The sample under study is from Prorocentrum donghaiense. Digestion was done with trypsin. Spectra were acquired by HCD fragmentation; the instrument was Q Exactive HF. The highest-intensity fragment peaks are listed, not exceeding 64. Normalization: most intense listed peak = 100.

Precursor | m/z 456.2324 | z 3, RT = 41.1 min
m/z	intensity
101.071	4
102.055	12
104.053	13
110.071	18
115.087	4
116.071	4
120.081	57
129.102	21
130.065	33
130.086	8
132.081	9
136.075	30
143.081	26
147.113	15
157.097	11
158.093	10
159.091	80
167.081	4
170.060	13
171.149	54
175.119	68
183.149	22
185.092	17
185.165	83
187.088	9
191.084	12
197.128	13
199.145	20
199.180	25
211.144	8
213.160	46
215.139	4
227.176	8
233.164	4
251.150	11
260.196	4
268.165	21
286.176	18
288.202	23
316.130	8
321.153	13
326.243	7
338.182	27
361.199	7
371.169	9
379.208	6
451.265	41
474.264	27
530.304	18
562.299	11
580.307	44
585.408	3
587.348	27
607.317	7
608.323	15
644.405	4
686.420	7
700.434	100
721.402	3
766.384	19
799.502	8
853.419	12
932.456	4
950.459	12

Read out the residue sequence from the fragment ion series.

With a charge of 3+, the precursor at m/z 456.2324 amounts to 1365.675 Da as a neutral molecule.

Stepping through the y ions from the C-terminus, beginning from water plus a proton (19.018):
y1 175.119: +156.101 = R
y2 338.182: +163.063 = Y
y3 451.265: +113.083 = L/I
y4 580.307: +129.042 = E
y5 766.384: +186.077 = W
y6 853.419: +87.035 = S
Last y ion to MH+: 513.26 = a gap that this step does not resolve

From the N-terminus, the b series, with one proton (1.007) as its origin:
b2 199.145: +198.138 = perhaps V + V
b3 286.176: +87.031 = S

From b 286.176, y 853.419 and the neutral mass: 228.09 = a mass that would fit D + L/I, or E + V, or M + P, or N + N

Combined: [gap 198.138]S[gap 228.09]SWELYR. These steps give only the mass of each gap. L stands for leucine or isoleucine, which have the same mass.

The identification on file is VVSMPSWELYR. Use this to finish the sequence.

- VV: calculated 198.137, observed 198.138
- MP: calculated 228.093, observed 228.09
Calculated mass 1365.675 Da; observed 1365.675 Da.

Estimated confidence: 0.99
Explained peaks: 175.12 is y1, 338.18 is y2, 451.27 is y3, 580.31 is y4, 766.38 is y5, 853.42 is y6, 199.15 is b2, 286.18 is b3, 158.09 is y1-NH3, 321.15 is y2-NH3, 562.30 is y4-H2O, 932.46 is y7-H2O, 268.17 is b3-H2O, 171.15 is a2, 316.13 is internal-SMP, 371.17 is internal-PSW, 102.06 is imm. E, 104.05 is imm. M, 136.08 is imm. Y, 159.09 is imm. W